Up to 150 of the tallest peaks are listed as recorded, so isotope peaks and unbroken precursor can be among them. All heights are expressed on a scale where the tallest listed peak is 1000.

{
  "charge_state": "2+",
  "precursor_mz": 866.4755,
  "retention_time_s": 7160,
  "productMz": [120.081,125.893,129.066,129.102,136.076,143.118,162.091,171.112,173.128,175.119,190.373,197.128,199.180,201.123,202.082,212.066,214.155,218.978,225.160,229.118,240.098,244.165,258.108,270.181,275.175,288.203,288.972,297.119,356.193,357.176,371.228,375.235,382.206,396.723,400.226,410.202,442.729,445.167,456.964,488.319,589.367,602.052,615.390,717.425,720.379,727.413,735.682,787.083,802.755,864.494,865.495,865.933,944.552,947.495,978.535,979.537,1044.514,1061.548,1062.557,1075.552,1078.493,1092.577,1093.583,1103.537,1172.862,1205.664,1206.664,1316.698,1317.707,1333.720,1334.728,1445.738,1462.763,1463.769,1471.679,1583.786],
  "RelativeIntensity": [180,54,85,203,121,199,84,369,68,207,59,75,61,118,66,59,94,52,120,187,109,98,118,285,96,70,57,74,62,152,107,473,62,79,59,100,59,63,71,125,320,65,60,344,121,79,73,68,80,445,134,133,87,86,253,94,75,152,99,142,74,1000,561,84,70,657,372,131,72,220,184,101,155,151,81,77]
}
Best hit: GLVEQINNFQTLSLR (prob. 99%)
Modified residues: none
Formula: C76H126N22O24
Calculated monoisotopic mass: 1730.9315 Da
Matched intensity: 69%
Taxon: Dicentrarchus labrax
Measured neutral mass: 1730.936 Da
Annotation: imm(F) at 120.081, a2 at 143.118, b2 at 171.112, internal-LS-CO at 173.128, y1 at 175.119, internal-LS at 201.123, internal-VE at 229.118, internal-EQ-H2O at 240.098, internal-EQ at 258.108, b3 at 270.181, y2 at 288.203, internal-QIN at 356.193, internal-VEQ at 357.176, y3 at 375.235, y4 at 488.319, y5 at 589.367, y6 at 717.425, y7 at 864.494, y7 isotope at 865.495, y8 at 978.535, y8 isotope at 979.537, y9-NH3 at 1075.552, y9 at 1092.577, y9 isotope at 1093.583, y10 at 1205.664, y10 isotope at 1206.664, y11-NH3 at 1316.698, y11-NH3 isotope at 1317.707, y11 at 1333.720, y11 isotope at 1334.728, y12-NH3 at 1445.738, y12 at 1462.763, y12 isotope at 1463.769

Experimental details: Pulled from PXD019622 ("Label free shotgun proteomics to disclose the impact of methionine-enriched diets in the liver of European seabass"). organism=Dicentrarchus labrax. Recorded for this sample: material: liver; time: 85 days of feeding. enzyme=trypsin. Instrument used: Q Exactive.